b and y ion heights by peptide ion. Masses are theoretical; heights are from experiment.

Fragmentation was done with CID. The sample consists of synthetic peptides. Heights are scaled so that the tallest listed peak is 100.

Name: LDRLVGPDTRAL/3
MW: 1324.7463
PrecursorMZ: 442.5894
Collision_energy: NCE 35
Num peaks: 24
132.102 2 y1
203.139 1 y2
229.118 8 b2
299.190 10 b5^2
327.700 18 b6^2
336.687 87 y6^2
359.240 4 y3
365.198 100 y7^2
376.227 5 b7^2
385.219 6 b3
414.732 11 y8^2
433.740 18 b8^2
460.288 15 y4
471.274 2 y9^2
484.264 5 b9^2
498.303 7 b4
549.325 51 y10^2
562.315 3 b10^2
575.315 22 y5
597.372 70 b5
606.838 75 y11^2
654.393 39 b6
672.367 12 y6
729.389 20 y7

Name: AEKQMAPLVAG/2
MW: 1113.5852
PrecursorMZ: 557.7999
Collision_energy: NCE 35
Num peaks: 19
201.087 3 b2
246.145 4 y3
329.182 2 b3
359.229 1 y4
435.231 7 b8^2
456.282 90 y5
457.241 22 b4
484.765 95 b9^2
520.284 92 b10^2
522.281 6 y10^2
527.319 33 y6
588.281 30 b5
658.359 3 y7
659.318 100 b6
756.371 3 b7
786.418 5 y8
869.455 17 b8
914.513 8 y9
968.523 29 b9

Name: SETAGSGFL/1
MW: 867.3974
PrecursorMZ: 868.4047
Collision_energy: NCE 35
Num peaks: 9
279.170 2 y2
423.224 4 y4
446.188 4 b5
480.245 27 y5
533.220 15 b6
551.282 23 y6
590.242 15 b7
652.330 44 y7
737.310 100 b8

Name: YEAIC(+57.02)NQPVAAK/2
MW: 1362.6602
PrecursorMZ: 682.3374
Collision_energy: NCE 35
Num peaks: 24
218.150 4 y2
289.187 13 y3
293.113 31 b2
364.150 38 b3
388.255 3 y4
444.224 7 y8^2
477.234 15 b4
485.308 49 y5
500.766 2 y9^2
536.284 27 y10^2
600.806 4 y11^2
613.367 9 y6
637.265 8 b5
727.410 25 y7
751.308 6 b6
879.367 22 b7
887.440 100 y8
976.419 2 b8
1000.524 26 y9
1071.562 44 y10
1075.488 22 b9
1146.525 14 b10
1200.604 2 y11
1217.562 12 b11